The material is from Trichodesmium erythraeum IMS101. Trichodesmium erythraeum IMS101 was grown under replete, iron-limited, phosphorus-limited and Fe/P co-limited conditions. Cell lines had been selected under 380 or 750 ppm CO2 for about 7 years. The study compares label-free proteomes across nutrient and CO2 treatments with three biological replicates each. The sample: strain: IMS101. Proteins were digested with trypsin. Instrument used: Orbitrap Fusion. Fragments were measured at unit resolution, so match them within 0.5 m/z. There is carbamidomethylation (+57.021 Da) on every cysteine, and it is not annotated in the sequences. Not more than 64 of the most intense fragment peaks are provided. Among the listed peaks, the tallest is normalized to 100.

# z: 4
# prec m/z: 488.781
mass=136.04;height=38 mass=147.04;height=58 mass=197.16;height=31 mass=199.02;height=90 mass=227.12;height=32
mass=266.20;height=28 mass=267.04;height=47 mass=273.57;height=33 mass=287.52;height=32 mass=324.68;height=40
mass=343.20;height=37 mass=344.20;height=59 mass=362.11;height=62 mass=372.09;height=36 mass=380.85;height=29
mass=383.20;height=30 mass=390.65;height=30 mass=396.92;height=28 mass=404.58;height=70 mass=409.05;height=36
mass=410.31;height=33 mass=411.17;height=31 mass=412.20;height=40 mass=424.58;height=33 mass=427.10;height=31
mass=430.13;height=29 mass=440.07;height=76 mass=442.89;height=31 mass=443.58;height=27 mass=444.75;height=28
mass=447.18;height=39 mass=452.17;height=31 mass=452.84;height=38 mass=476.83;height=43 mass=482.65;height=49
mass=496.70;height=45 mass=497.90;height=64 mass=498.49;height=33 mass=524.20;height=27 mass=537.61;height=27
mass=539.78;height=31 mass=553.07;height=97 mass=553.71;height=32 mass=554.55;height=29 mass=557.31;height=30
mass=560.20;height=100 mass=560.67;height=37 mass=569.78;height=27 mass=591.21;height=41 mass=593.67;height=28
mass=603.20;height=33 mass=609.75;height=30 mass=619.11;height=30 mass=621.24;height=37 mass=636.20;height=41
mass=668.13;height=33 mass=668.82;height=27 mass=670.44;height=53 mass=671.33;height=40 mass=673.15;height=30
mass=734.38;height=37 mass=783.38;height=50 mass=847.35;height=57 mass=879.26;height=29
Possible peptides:
#1 LIAYHELGHALLM(ox)TLLK (almost certain, 99%)
Mods: oxidation on M13
Elemental formula: C91H150N22O23S
Matched intensity: 15%
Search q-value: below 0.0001
Order not fixed by the main ion series: A3-L7, G8-L11, M13-L16
Ion assignments: 147.04 y_1, 847.35 y_7 or b_15²⁺, 136.04 imm. Y, 734.38 y_6, 621.24 y_5, 227.12 b_2, 557.31 y_10²⁺, 609.75 b_11²⁺, 444.75 b_12³⁺, 668.82 y_12-H2O²⁺